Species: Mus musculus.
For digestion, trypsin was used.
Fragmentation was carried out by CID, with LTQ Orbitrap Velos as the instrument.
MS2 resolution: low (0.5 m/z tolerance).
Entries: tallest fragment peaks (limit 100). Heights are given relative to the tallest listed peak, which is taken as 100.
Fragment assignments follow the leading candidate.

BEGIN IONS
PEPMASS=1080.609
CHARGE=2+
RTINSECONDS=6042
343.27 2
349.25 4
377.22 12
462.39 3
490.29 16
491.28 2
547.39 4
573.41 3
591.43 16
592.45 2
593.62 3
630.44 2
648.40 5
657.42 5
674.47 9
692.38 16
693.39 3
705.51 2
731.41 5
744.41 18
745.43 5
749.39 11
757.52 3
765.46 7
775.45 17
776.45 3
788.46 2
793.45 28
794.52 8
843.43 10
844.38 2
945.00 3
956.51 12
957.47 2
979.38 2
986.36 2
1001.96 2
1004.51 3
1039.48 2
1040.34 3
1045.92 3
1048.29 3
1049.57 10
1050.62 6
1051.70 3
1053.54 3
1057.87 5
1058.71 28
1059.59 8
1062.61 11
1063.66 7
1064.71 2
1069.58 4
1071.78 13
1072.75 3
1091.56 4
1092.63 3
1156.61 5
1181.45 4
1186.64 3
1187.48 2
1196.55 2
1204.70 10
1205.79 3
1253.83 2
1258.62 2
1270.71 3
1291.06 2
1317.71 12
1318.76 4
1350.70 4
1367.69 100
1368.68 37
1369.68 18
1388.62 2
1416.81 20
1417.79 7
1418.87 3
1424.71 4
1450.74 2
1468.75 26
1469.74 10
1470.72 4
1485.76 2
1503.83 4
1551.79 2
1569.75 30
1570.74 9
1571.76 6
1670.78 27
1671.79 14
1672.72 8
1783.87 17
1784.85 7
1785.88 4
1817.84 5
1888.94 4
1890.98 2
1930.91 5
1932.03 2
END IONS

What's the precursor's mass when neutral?
A neutral mass of 2159.203 Da follows from (m/z − 1.00728) × 2.

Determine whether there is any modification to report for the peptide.
Yes. Modification list: a TMT 6/10/11-plex tag on the N-terminus.

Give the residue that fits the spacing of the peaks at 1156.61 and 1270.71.
For a gap of 114.10, the match is asparagine (N), with residue mass 114.04.

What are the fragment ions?
- y3, 343.27
- y5, 657.42
- y6, 744.41
- y7, 843.43
- y8, 956.51
- y9, 1069.58
- y10, 1156.61
- y11, 1270.71
- y12, 1367.69
- y13, 1468.75
- y14, 1569.75
- y15, 1670.78
- y16, 1783.87
- b1, 377.22
- b2, 490.29
- b3, 591.43
- b4, 692.38
- b5, 793.45
- b7, 1004.51
- b8, 1091.56
- b9, 1204.70
- b10, 1317.71
- b11, 1416.81
- b12, 1503.83
- b14, 1817.84
- b15, 1888.94
- y12-NH3, 1350.70
- y13-H2O, 1450.74
- y14-H2O, 1551.79
- b3-H2O, 573.41
- b4-H2O, 674.47
- b5-H2O, 775.45
- b9-H2O, 1186.64
- b12-H2O, 1485.76
- a1, 349.25
- a2, 462.39
- a5, 765.46
- precursor-H2O++, 1071.78
- b2 isotope, 491.28
- b3 isotope, 592.45
- b4 isotope, 693.39
- y6 isotope, 745.43
- b5-H2O isotope, 776.45
- b5 isotope, 794.52
- y7 isotope, 844.38
- y8 isotope, 957.47
- b8 isotope, 1092.63
- b9-H2O isotope, 1187.48
- b9 isotope, 1205.79
- b10 isotope, 1318.76
- y12 isotope, 1368.68
- b11 isotope, 1417.79
- y13 isotope, 1469.74
- y14 isotope, 1570.74
- y15 isotope, 1671.79
- y16 isotope, 1784.85

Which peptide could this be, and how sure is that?
[TMT6plex]-FLTTTPNSLLVSWQAPR
Probability correct: 99%
Alternative assignments: none close

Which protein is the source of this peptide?
Fibronectin (Fn1, P11276), residues 2001 to 2017.